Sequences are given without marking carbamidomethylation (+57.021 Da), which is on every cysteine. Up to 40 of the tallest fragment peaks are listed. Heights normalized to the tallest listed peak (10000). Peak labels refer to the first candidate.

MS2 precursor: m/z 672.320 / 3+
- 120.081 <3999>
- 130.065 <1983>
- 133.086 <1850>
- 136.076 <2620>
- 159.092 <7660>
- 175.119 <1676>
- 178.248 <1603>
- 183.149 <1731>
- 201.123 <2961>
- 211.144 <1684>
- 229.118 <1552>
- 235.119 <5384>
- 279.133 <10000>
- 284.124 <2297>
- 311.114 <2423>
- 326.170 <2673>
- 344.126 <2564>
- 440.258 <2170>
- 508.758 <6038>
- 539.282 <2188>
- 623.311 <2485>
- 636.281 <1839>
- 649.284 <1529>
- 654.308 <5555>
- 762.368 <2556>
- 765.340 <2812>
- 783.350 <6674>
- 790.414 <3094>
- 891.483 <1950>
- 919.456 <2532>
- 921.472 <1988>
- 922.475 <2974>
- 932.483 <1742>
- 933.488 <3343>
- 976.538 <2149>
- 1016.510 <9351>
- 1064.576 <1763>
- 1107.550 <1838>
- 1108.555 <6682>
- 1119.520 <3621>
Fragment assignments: F immonium at 120.081, a2 at 201.123, b2 at 229.118, y5 at 539.282, b6 at 649.284, y6 at 654.308, b7 at 762.368, y7-H2O at 765.340, y7 at 783.350, b10 at 1119.520
Best hit: LDFTGN[Deamidated]LIEDIEDGTFSK
Match probability: 85%
Modified residues: deamidation on N6
Formula: C89H135N19O34
Calculated monoisotopic mass: 2013.9419 Da
Intensity explained: 25%
Backbone bonds with an ion: 7 of 17
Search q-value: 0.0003
Protein: Mimecan (OGN, P20774)
Location: 148-165
Taxon: Homo sapiens
Precursor neutral mass: 2013.938 Da

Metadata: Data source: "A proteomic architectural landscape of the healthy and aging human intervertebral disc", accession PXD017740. The sample was taken from Homo sapiens. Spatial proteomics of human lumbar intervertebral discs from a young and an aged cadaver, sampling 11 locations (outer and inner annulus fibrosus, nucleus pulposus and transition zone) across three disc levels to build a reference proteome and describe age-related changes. Conditions of this sample: material: intervertebral disc; extract: 4M guanidine hydrochloride extract, tryptic peptides; fraction: high pH reversed-phase fraction 2. Proteolysis was carried out with trypsin. Spectra from Orbitrap Fusion Lumos, fragmentation method HCD.